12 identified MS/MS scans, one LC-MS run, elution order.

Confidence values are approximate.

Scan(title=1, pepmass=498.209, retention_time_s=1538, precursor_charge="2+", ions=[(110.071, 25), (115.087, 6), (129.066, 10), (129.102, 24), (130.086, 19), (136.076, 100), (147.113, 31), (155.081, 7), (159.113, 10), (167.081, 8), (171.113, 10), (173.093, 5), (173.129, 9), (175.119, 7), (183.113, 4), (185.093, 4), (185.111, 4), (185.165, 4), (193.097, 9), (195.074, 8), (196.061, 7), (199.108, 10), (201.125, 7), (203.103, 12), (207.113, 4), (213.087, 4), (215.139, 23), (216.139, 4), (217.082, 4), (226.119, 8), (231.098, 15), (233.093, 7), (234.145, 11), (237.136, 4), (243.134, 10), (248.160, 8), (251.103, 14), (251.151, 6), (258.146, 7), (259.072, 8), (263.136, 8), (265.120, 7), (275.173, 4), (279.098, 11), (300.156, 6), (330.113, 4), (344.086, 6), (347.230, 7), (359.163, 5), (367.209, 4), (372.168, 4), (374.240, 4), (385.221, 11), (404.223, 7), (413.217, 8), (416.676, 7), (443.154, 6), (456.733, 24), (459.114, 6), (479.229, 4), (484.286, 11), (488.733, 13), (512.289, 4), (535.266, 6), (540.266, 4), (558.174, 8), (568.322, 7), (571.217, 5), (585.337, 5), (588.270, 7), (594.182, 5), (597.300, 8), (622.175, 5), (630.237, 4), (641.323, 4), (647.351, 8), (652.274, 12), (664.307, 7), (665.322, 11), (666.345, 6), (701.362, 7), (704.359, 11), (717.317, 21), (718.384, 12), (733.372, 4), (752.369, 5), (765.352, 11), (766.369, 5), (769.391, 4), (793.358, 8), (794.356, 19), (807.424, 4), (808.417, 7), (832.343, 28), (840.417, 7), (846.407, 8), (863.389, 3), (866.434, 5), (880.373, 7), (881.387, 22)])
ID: YDC(mmts)GHVQK 99%
Annotation:
147.113,y1 +K
275.173,y2 +Q
374.240,y3 +V
568.322,y5 +GH
717.317,y6 +C(mmts)
359.163,y6^2
832.343,y7 +D
416.676,y7^2
279.098,b2 +YD
622.175,b5 +C(mmts)GH
129.102,y1-H2O
130.086,y1-NH3
258.146,y2-NH3
251.103,a2
594.182,a5
344.086,int C(mmts)GH
443.154,int C(mmts)GHV
459.114,int DC(mmts)GH
110.071,immonium H
136.076,immonium Y

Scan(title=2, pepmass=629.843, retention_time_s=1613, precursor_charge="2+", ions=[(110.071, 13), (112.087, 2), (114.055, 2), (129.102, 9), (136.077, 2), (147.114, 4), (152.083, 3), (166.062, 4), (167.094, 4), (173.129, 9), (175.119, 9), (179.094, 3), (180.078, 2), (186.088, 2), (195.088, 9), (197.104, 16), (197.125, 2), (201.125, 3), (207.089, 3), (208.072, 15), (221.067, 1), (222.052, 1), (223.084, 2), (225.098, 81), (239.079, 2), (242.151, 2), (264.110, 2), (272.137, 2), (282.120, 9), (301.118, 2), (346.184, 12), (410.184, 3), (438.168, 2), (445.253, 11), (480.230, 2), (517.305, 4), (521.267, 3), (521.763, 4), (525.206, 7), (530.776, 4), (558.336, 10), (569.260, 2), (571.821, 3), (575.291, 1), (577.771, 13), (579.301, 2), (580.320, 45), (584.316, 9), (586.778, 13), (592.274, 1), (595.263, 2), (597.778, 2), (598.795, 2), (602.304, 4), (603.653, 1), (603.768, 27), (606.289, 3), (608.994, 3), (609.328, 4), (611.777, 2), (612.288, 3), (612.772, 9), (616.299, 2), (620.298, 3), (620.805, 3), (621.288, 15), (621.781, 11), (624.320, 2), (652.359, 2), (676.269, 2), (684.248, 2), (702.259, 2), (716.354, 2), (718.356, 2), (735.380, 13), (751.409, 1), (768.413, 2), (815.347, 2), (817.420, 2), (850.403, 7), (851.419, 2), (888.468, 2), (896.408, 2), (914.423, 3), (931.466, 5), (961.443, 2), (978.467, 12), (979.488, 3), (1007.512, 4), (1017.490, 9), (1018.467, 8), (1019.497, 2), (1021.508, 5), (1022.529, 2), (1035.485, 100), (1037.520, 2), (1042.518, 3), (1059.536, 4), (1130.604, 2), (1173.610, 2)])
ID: KLEAELQSNAR 90%
Annotation:
175.119,y1 +R
575.291,y5
817.420,y7 +EL
888.468,y8 +A
1017.490,y9 +E
112.087,immonium R-NH3

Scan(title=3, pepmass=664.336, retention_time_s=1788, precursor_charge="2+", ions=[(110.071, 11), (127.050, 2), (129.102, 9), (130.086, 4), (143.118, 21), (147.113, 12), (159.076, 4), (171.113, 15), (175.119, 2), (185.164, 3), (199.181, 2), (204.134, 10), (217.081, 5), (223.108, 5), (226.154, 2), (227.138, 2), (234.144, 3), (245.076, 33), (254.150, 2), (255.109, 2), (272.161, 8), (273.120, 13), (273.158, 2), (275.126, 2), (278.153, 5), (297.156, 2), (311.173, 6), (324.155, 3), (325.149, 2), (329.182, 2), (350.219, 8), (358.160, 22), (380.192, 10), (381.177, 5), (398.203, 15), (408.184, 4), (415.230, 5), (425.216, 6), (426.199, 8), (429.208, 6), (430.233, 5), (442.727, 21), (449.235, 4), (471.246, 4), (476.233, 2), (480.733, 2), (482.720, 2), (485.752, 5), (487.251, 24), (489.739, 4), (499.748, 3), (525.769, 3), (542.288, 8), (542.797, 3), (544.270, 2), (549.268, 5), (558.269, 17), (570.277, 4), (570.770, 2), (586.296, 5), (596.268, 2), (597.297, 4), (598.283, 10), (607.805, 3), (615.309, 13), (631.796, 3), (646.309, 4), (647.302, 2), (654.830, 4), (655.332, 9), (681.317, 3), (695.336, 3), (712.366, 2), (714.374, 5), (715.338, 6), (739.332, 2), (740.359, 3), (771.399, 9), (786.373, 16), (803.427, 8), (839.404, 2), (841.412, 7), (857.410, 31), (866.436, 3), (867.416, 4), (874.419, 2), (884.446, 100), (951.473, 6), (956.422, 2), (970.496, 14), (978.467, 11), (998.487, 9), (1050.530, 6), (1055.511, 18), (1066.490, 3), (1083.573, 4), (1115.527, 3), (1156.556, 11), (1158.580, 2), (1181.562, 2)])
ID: DELLAAEHSQSK 90%
Annotation:
147.113,y1 +K
234.144,y2 +S
449.235,y4 +SQ
586.296,y5 +H
715.338,y6 +E
786.373,y7 +A
857.410,y8 +A
429.208,y8^2
970.496,y9 +L
485.752,y9^2
1083.573,y10 +L
245.076,b2 +DE
358.160,b3 +L
471.246,b4 +L
542.288,b5 +A
129.102,y1-H2O
130.086,y1-NH3
839.404,y8-H2O
217.081,a2
110.071,immonium H
Apparently also in the isolation window: IVHHTSFEVMK (2+, m/z 664.35): y2 278.153, b3 350.219, y6 740.359, y7 841.412, b8 951.473, y8 978.467, b9 1050.530, y9 1115.527

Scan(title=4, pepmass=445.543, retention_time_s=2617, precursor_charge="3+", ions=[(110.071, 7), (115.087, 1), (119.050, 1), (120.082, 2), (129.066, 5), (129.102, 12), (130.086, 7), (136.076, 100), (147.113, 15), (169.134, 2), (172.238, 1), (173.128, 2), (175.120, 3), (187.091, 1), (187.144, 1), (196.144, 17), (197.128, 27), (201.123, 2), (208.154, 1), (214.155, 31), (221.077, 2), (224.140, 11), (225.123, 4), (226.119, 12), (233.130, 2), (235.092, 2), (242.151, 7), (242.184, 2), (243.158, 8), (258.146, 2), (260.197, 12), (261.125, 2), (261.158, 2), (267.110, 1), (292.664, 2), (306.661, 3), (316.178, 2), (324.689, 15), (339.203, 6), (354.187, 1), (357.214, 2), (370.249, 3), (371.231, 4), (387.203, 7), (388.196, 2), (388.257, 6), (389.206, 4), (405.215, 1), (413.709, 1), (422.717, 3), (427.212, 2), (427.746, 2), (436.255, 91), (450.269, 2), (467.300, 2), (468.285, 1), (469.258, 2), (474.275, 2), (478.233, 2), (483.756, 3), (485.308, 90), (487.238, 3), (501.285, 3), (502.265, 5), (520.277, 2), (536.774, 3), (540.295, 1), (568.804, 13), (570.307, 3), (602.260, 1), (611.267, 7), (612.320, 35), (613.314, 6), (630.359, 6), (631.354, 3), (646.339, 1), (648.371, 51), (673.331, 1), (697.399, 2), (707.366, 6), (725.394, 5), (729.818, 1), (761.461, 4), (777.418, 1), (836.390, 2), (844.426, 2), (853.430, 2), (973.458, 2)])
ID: IC(mmts)VEHHTFFR 90%
Annotation:
175.120,y1 +R
469.258,y3 +FF
570.307,y4 +T
707.366,y5 +H
354.187,y5^2
844.426,y6 +H
422.717,y6^2
487.238,y7^2 +E
536.774,y8^2 +V
611.267,y9^2 +C(mmts)
413.709,y6-H2O^2
478.233,y7-H2O^2
235.092,a2
110.071,immonium H
120.082,immonium F
Apparently also in the isolation window: QIYPQLK (2+, m/z 445.26): y1 147.113, b2 242.151, y2 260.197, y3 388.257, b3 405.215, y4 485.308, b4 502.265, y5 648.371, y6 761.461

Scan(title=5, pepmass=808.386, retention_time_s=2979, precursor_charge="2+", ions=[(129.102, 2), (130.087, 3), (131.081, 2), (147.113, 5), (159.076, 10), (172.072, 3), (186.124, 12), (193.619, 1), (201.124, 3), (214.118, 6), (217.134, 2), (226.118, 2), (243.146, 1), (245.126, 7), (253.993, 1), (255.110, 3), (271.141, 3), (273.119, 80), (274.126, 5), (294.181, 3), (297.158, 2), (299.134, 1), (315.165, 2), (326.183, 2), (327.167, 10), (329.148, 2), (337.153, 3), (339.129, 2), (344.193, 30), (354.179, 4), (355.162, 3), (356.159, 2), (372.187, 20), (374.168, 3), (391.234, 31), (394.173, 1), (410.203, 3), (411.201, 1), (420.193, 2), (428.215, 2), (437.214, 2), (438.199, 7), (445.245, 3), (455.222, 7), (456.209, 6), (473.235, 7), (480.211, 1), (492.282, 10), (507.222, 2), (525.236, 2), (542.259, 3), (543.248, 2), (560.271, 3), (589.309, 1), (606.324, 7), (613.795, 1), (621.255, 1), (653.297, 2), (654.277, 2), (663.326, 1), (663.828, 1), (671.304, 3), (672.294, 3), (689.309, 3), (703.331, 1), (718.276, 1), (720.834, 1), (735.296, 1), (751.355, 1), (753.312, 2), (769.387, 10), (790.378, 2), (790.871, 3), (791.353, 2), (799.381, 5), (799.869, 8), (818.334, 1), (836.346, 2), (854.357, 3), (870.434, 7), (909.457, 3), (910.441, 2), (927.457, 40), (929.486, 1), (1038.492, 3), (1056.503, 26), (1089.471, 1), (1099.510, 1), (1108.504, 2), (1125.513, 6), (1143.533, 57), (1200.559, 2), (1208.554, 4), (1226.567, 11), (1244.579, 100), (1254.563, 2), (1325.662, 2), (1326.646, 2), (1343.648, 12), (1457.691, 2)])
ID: TGNVTSEGTYNTPFK 99%
Annotation:
147.113,y1 +K
294.181,y2 +F
391.234,y3 +P
492.282,y4 +T
606.324,y5 +N
769.387,y6 +Y
870.434,y7 +T
927.457,y8 +G
1056.503,y9 +E
1143.533,y10 +S
1244.579,y11 +T
1343.648,y12 +V
1457.691,y13 +N
159.076,b2 +TG
273.119,b3 +N
372.187,b4 +V
473.235,b5 +T
560.271,b6 +S
689.309,b7 +E
129.102,y1-H2O
130.087,y1-NH3
1038.492,y9-H2O
1125.513,y10-H2O
1226.567,y11-H2O
663.326,y12-H2O^2
720.834,y13-NH3^2
255.110,b3-H2O
354.179,b4-H2O
355.162,b4-NH3
455.222,b5-H2O
456.209,b5-NH3
542.259,b6-H2O
671.304,b7-H2O
131.081,a2
245.126,a3
344.193,a4
799.381,p-H2O^2
799.869,p-NH3^2
172.072,int GN
186.124,int NV-CO
201.124,int VT
214.118,int NV
271.141,int GNV
297.158,int NVT-H2O
315.165,int NVT
480.211,int TYNT
663.828,y12-H2O^2 iso1

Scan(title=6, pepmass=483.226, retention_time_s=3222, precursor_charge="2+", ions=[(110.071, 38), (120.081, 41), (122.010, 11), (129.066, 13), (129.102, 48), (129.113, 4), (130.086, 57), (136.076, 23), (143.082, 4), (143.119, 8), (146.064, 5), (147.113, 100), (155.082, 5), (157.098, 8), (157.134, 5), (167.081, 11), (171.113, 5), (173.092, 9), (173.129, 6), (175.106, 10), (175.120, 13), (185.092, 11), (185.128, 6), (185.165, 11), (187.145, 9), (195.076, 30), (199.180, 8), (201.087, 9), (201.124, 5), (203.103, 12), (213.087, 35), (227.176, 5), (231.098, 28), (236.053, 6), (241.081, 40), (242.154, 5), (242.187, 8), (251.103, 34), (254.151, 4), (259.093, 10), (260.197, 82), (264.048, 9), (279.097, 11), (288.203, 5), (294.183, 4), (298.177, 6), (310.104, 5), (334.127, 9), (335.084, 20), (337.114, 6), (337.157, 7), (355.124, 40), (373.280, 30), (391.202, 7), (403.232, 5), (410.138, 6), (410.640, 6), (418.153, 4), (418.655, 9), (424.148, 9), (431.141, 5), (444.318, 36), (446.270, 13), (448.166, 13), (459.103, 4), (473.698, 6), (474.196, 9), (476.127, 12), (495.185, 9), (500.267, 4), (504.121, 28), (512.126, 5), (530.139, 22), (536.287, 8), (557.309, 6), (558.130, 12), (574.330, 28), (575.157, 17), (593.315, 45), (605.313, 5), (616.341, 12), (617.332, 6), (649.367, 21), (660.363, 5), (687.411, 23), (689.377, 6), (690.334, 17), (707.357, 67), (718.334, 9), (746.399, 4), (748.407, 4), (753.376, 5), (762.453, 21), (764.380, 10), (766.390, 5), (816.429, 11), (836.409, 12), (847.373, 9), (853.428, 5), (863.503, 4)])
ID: EENC(mmts)AILK 99%
Annotation:
147.113,y1 +K
260.197,y2 +L
373.280,y3 +I
444.318,y4 +A
593.315,y5 +C(mmts)
707.357,y6 +N
259.093,b2 +EE
129.102,y1-H2O
130.086,y1-NH3
242.187,y2-H2O
690.334,y6-NH3
241.081,b2-H2O
355.124,b3-H2O
504.121,b4-H2O
575.157,b5-H2O
231.098,a2
334.127,int C(mmts)AI
335.084,int NC(mmts)A
448.166,int NC(mmts)AI

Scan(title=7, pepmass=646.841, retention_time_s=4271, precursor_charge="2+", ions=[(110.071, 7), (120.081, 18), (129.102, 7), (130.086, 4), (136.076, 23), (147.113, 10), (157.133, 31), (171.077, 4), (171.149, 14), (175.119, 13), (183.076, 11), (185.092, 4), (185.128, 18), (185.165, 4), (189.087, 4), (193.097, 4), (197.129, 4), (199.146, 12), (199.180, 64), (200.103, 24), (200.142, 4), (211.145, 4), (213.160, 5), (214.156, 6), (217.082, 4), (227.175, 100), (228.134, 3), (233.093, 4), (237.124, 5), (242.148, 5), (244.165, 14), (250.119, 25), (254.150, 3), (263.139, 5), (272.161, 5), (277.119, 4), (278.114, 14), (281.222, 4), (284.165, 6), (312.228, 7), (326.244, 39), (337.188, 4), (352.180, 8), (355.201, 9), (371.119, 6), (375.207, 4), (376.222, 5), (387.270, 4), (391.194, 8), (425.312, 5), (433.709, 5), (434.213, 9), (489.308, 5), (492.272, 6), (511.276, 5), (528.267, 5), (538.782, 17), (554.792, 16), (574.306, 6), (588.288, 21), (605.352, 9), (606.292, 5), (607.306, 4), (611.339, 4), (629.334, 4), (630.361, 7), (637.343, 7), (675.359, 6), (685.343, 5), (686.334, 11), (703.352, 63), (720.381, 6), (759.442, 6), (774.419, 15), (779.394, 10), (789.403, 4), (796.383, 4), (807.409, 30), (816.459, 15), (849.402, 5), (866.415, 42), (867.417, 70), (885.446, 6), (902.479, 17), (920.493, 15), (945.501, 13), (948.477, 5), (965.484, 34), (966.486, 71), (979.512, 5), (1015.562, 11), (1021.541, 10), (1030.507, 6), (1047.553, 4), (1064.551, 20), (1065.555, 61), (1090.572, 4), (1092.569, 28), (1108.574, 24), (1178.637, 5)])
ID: NYIQSLAQMPK 90%
Annotation:
147.113,y1 +K
244.165,y2 +P
375.207,y3 +M
574.306,y5 +AQ
774.419,y7 +SL
902.479,y8 +Q
1015.562,y9 +I
1178.637,y10 +Y
278.114,b2 +NY
391.194,b3 +I
606.292,b5 +QS
129.102,y1-H2O
130.086,y1-NH3
885.446,y8-NH3
588.288,b5-H2O
250.119,a2
136.076,immonium Y

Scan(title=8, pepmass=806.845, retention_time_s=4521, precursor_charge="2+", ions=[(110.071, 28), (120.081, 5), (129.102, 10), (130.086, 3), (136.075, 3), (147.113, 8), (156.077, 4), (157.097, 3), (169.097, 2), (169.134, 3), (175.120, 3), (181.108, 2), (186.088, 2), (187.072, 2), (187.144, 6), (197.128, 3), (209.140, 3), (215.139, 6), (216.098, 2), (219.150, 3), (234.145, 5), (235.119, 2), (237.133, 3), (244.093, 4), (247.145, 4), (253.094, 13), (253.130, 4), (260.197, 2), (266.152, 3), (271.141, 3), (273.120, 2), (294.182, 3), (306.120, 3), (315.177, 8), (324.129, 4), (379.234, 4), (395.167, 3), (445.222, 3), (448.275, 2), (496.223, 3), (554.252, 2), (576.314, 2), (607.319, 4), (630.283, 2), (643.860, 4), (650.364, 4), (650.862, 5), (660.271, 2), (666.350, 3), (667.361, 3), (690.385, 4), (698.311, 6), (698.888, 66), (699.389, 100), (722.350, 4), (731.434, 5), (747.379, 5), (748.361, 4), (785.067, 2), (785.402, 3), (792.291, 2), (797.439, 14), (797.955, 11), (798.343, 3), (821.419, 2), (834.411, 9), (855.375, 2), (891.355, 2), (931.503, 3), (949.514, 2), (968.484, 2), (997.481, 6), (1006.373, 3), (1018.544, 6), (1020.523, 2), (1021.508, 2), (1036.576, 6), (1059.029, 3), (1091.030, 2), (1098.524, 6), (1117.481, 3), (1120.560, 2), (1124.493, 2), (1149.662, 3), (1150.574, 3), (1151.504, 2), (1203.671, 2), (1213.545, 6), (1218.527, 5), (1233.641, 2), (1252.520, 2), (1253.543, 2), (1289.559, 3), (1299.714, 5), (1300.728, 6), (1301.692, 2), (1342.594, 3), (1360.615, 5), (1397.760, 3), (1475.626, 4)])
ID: HDAATC(mmts)FVDAGNAFK 99%
Annotation:
147.113,y1 +K
294.182,y2 +F
607.319,y6
722.350,y7 +D
821.419,y8 +V
968.484,y9 +F
1117.481,y10 +C(mmts)
1218.527,y11 +T
1289.559,y12 +A
1360.615,y13 +A
1475.626,y14 +D
253.094,b2 +HD
324.129,b3 +A
395.167,b4 +A
496.223,b5 +T
792.291,b7 +C(mmts)F
891.355,b8 +V
1006.373,b9 +D
660.271,b13^2
129.102,y1-H2O
130.086,y1-NH3
1342.594,y13-H2O
306.120,b3-H2O
798.343,p-NH3^2
244.093,int DAG
110.071,immonium H
120.081,immonium F
Apparently also in the isolation window: TLPPAISAEPSVTLSK (2+, m/z 805.95): b2 215.139, y2 234.145, y4 448.275, y7 731.434, y10 1018.544, y13 1299.714

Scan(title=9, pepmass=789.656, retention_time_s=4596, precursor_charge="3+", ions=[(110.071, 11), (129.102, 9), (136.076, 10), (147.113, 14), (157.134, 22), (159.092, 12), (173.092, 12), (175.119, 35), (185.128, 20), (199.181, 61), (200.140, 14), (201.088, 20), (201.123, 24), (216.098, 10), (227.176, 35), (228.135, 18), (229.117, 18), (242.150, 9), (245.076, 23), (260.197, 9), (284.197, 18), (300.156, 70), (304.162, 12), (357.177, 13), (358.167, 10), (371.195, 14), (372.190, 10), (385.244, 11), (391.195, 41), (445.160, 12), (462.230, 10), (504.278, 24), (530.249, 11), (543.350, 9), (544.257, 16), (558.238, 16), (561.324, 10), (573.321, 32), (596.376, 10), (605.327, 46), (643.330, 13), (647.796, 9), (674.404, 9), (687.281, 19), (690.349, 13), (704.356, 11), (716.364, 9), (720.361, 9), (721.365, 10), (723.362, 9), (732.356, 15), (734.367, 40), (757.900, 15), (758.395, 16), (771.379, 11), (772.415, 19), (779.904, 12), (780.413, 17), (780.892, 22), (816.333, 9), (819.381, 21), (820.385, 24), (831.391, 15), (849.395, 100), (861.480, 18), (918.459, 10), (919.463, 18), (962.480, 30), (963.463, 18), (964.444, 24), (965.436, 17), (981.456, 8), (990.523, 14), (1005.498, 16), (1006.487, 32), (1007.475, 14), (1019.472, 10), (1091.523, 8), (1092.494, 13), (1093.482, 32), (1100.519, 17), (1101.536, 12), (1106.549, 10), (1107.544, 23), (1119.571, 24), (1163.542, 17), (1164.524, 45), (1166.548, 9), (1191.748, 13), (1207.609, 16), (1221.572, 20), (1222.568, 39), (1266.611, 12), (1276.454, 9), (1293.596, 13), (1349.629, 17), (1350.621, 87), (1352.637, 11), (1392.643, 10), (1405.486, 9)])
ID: AEEDLEEDDDDELDETLSER 99%
Annotation:
175.119,y1 +R
304.162,y2 +E
391.195,y3 +S
504.278,y4 +L
605.327,y5 +T
734.367,y6 +E
849.395,y7 +D
962.480,y8 +L
1091.523,y9 +E
201.088,b2 +AE
445.160,b4 +ED
558.238,b5 +L
687.281,b6 +E
816.333,b7 +E
1276.454,b11
1405.486,b12 +E
716.364,y6-H2O
831.391,y7-H2O
173.092,a2
530.249,a5

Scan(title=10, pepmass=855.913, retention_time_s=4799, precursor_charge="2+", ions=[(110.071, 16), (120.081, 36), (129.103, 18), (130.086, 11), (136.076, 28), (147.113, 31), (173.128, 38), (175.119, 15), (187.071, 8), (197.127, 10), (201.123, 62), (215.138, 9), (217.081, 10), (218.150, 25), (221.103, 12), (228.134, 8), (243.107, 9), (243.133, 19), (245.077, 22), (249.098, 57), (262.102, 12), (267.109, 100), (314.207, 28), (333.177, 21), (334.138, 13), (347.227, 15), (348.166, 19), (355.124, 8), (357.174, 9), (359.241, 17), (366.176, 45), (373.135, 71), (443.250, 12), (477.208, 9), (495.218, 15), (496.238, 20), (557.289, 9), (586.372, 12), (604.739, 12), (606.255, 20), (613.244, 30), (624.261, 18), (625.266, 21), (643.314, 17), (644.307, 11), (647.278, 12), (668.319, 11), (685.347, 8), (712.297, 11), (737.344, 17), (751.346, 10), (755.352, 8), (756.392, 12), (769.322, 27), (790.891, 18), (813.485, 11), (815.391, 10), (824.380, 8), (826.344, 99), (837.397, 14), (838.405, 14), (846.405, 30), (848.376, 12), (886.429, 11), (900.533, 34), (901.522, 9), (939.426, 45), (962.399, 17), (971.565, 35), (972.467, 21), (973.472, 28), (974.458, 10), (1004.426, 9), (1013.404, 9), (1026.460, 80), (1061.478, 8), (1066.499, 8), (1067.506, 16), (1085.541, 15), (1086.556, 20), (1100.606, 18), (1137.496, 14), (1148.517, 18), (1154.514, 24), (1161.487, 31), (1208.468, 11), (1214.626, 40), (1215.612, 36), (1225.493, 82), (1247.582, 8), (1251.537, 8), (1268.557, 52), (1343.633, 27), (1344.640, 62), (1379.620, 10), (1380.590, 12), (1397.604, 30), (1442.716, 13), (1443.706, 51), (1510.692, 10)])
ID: SLLENQSLGGSC(mmts)ESLK 99%
Annotation:
147.113,y1 +K
347.227,y3 +SL
625.266,y5 +C(mmts)E
712.297,y6 +S
769.322,y7 +G
826.344,y8 +G
939.426,y9 +L
1026.460,y10 +S
1154.514,y11 +Q
1268.557,y12 +N
1397.604,y13 +E
1510.692,y14 +L
201.123,b2 +SL
314.207,b3 +L
443.250,b4 +E
557.289,b5 +N
685.347,b6 +Q
129.103,y1-H2O
130.086,y1-NH3
1137.496,y11-NH3
1251.537,y12-NH3
1380.590,y13-NH3
668.319,b6-NH3
755.352,b7-NH3
173.128,a2
228.134,int LGG
357.174,int LEN
Apparently also in the isolation window: EHVEEISELFYDAK (2+, m/z 854.91): y2 218.150, b2 267.109, y3 333.177, b3 366.176, b4 495.218, y4 496.238, b5 624.261, b6 737.344, y6 756.392, b7 824.380, y8 972.467, b9 1066.499, y11 1343.633

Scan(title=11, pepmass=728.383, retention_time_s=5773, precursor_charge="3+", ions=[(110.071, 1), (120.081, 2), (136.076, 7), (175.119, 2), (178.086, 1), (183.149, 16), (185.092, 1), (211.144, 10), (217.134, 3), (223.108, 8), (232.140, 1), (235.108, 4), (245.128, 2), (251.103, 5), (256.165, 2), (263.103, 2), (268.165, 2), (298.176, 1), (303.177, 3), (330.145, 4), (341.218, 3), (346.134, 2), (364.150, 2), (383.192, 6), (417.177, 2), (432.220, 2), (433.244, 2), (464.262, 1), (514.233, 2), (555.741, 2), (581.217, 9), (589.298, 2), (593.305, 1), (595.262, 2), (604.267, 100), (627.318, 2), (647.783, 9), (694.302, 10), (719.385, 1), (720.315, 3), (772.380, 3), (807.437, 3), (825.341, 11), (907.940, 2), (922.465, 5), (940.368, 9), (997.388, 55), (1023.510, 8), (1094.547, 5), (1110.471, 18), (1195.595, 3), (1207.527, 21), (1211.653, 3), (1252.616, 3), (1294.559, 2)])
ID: AALLEAAPGHPSGFVVLASC(mmts)AR 90%
Annotation:
175.119,y1 +R
383.192,y7^2
1252.616,y12
772.380,y15^2 +PGH
907.940,y18^2 +EAA
256.165,b3 +AAL
110.071,immonium H
120.081,immonium F
Apparently also in the isolation window: YSPLGDMLC(mmts)EAGR (2+, m/z 729.32): y2 232.140, b2 251.103, y3 303.177, y4 432.220, y5 581.217, y6 694.302, y7 825.341, y8 940.368, y9 997.388, y10 1110.471, y11 1207.527, y12 1294.559

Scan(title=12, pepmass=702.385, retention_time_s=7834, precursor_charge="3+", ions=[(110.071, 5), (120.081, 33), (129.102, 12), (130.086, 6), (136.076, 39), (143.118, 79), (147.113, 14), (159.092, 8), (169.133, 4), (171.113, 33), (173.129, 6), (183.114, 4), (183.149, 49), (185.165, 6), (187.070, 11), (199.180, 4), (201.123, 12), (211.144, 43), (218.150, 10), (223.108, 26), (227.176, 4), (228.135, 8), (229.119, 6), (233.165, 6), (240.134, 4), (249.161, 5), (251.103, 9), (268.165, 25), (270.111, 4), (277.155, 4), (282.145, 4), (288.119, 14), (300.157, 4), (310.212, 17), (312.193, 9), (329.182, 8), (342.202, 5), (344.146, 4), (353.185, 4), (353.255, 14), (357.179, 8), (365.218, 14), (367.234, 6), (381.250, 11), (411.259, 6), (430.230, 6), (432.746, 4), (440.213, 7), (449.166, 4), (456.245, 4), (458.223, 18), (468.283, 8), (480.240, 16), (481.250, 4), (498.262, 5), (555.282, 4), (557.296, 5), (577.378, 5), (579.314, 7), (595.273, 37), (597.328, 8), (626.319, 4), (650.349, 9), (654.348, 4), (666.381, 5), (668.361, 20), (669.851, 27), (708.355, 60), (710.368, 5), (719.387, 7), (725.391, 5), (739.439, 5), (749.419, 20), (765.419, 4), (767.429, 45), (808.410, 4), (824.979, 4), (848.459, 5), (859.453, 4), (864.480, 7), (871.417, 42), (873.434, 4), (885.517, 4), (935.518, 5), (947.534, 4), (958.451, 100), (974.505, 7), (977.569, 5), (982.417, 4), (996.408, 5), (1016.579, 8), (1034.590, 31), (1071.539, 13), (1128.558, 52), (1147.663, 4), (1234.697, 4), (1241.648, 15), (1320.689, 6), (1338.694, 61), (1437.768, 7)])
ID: GIGETPIVPLGISYLDDFAK 90%
Annotation:
147.113,y1 +K
218.150,y2 +A
365.218,y3 +F
183.114,y3^2
480.240,y4 +D
595.273,y5 +D
708.355,y6 +L
871.417,y7 +Y
958.451,y8 +S
1071.539,y9 +I
1128.558,y10 +G
1241.648,y11 +L
1338.694,y12 +P
669.851,y12^2
1437.768,y13 +V
719.387,y13^2
171.113,b2 +GI
228.135,b3 +G
357.179,b4 +E
458.223,b5 +T
555.282,b6 +P
668.361,b7 +I
767.429,b8 +V
864.480,b9 +P
977.569,b10 +L
1034.590,b11 +G
1147.663,b12 +I
1234.697,b13 +S
129.102,y1-H2O
130.086,y1-NH3
201.123,y2-NH3
1320.689,y12-H2O
440.213,b5-H2O
650.349,b7-H2O
749.419,b8-H2O
1016.579,b11-H2O
143.118,a2
329.182,a4
430.230,a5
739.439,a8
183.149,int PI-CO
187.070,int GE
211.144,int PI
223.108,int SY-CO
229.119,int LD
249.161,int YL-CO
251.103,int SY
268.165,int PLG
270.111,int GET-H2O
277.155,int YL
282.145,int IGE-H2O
288.119,int GET
300.157,int IGE
310.212,int PIV
312.193,int TPI
344.146,int LDD
367.234,int VPLG
381.250,int PLGI
411.259,int TPIV
449.166,int DDFA
468.283,int PLGIS
120.081,immonium F
136.076,immonium Y

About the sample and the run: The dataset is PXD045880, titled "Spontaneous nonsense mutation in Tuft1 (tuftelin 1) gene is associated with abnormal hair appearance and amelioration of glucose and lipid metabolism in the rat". Sample from Rattus norvegicus. Conditions of this sample: strain: BXH6 recombinant inbred; material: liver; genotype: Tuft1 nonsense mutant. Peptides were generated by digestion with trypsin. Fragmentation: HCD; instrument: Orbitrap Exploris 480.